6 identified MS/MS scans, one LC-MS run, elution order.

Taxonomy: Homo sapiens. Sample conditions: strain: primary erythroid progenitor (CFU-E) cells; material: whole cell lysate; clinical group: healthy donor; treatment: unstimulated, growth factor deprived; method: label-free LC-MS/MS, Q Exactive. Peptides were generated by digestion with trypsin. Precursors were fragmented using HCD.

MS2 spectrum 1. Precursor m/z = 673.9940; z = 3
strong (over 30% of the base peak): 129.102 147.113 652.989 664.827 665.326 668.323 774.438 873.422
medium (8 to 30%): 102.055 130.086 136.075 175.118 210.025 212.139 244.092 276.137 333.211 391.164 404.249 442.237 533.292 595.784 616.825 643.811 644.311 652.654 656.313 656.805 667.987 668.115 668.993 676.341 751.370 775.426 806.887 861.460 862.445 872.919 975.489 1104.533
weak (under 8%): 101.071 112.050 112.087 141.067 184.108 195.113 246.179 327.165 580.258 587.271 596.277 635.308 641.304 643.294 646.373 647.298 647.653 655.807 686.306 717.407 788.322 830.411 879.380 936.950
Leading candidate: M(+15.99)KDQGPDKENSGAIEASVK - near certain
What each peak is: imm(Q) 101.071, imm(E) 102.055, y1-18 129.102, y1-17 130.086, y1 147.113, b2-64 212.139, int(DQ) 244.092, y2 246.179, b2 276.137, b3-64 327.165, y3 333.211, b3 391.164, y4 404.249, y5 533.292, b10(2+) 580.258, y12(2+) 616.825, y6 646.373, parent-64(3+) 652.654, parent-64(3+) 13C 652.989, y13-18(2+) 665.326, parent-18(3+) 667.987, parent-17(3+) 668.323, y7 717.407, y15(2+) 751.370, y8 774.438, b7 788.322, y16-17(2+) 806.887, y9 861.460, y17(2+) 872.919, y17(2+) 13C 873.422, b17-17(2+) 879.380, y18(2+) 936.950, y11 1104.533

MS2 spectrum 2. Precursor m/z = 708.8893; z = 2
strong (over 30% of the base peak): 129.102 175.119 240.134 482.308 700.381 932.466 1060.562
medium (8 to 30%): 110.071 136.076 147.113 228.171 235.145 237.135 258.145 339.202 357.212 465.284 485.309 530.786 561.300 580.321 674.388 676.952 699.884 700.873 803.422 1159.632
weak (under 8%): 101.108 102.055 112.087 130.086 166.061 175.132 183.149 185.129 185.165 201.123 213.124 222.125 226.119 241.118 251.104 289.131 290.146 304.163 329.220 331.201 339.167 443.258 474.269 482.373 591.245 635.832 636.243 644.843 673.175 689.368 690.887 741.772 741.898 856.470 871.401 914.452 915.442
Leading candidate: KEVKEELSAVER - near certain
What each peak is: a1 101.108, imm(E) 102.055, imm(R-17) 112.087, y1 175.119, int(LS) 201.123, int(VK) 228.171, b2-18 240.134, b2-17 241.118, b2 258.145, y2 304.163, a3 329.220, b3-18 339.202, b3 357.212, y4 474.269, b4 485.309, y9(2+) 530.786, y5 561.300, y10(2+) 580.321, y11-18(2+) 635.832, y11(2+) 644.843, y6 674.388, parent-18(2+) 699.884, parent-17(2+) 700.381, y7 803.422, b7 856.470, y8-18 914.452, y8-17 915.442, y8 932.466, y9 1060.562, y10 1159.632

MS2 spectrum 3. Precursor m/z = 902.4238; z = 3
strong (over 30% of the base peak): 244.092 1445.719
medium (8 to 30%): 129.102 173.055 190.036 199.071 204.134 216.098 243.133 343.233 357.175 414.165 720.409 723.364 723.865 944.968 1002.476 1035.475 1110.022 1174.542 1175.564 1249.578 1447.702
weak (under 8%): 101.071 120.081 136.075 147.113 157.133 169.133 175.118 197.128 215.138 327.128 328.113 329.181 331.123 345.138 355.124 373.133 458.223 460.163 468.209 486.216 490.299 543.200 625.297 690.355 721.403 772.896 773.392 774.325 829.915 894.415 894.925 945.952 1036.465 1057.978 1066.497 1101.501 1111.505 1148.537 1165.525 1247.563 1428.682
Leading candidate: DGALESQDTENVPVTLSEENRSEGK at M+1 - very likely
What each peak is: imm(Q) 101.071, y1-18 129.102, y1 147.113, int(VP-28) 169.133, b2 173.055, int(VP) 197.128, y2 204.134, int(TL) 215.138, a3 216.098, int(LE) 243.133, b3 244.092, int(ESQ-18) 327.128, a4 329.181, int(SQD) 331.123, int(ESQ) 345.138, int(EEN-18) 355.124, b4 357.175, int(EEN) 373.133, a5 458.223, int(ESQD) 460.163, b5-18 468.209, b5 486.216, y11(2+) 625.297, y6 690.355, y13(2+) 723.364, y13(2+) 13C 723.865, y14(2+) 772.896, y14(2+) 13C 773.392, y15(2+) 829.915, y17(2+) 944.968, y18(2+) 1002.476, y9 1035.475, y19-17(2+) 1057.978, y19(2+) 1066.497, y20-17(2+) 1101.501, y20(2+) 1110.022, y10 1148.537, y21-18(2+) 1165.525, y21(2+) 1174.542, y13-17 1428.682, y13 1445.719

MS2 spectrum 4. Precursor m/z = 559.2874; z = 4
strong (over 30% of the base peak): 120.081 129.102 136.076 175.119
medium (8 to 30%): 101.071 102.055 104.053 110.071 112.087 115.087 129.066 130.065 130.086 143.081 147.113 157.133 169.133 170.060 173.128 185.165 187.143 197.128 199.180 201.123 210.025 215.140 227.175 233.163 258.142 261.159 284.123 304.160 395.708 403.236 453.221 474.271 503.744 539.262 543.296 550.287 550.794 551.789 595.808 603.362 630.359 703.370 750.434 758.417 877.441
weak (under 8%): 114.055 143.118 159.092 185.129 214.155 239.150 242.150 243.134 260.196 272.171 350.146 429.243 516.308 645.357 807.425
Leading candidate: AAGAGNEAAALFLATN(+0.98)GAHVNHR - very likely
What each peak is: imm(E) 102.055, imm(H) 110.071, imm(R-17) 112.087, a2 115.087, imm(F) 120.081, b2 143.081, y1 175.119, y7(2+) 395.708, int(AALF) 403.236, y8(2+) 453.221, y9(2+) 503.744, y10(2+) 539.262, y11(2+) 595.808

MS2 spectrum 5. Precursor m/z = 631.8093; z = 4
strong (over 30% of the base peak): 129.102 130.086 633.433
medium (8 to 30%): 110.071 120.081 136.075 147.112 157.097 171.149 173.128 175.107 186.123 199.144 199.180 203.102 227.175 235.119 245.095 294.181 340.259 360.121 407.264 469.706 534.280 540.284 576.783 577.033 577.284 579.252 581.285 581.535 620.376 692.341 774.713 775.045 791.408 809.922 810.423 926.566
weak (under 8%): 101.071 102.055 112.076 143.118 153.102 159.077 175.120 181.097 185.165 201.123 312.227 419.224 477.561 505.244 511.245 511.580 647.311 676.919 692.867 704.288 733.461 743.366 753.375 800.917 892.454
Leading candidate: TTPM(+15.99)DSTGVPHILEHTVLC(+57.02)GSQK - very likely
What each peak is: imm(Q) 101.071, imm(E) 102.055, imm(H) 110.071, y1-18 129.102, y1-17 130.086, y1 147.112, a2 175.107, b2 203.102, int(PM(+15.99)D) 360.121, y4 419.224, y14(3+) 540.284, y5 579.252, y21(4+) 581.285, y21(4+) 13C 581.535, y6 692.341, y12(2+) 692.867, y21(3+) 774.713, y21(3+) 13C 775.045, y7 791.408, y14-18(2+) 800.917, y14(2+) 809.922, y14(2+) 13C 810.423, y8 892.454

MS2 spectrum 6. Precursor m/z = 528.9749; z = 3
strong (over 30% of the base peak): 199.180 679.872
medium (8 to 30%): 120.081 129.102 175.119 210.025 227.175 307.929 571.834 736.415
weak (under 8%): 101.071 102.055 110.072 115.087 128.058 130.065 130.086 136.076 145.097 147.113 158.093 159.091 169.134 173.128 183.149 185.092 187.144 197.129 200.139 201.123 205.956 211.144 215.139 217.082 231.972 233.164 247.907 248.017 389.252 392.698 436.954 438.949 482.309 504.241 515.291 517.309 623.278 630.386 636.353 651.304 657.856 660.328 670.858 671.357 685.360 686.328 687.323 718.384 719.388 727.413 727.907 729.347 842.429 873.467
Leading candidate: LLSELRNEIQTLR - near certain
What each peak is: imm(Q) 101.071, imm(E) 102.055, y1-17 158.093, int(LS-28) 173.128, y1 175.119, int(TL-28) 187.144, int(TL-18) 197.129, a2 199.180, int(LS) 201.123, int(TL) 215.139, int(SE) 217.082, b2 227.175, y3 389.252, y8(2+) 515.291, y4 517.309, y9(2+) 571.834, y5 630.386, y10(2+) 636.353, y11-18(2+) 670.858, y11-17(2+) 671.357, y11(2+) 679.872, y12-18(2+) 727.413, y12-17(2+) 727.907, y12(2+) 736.415, y7 873.467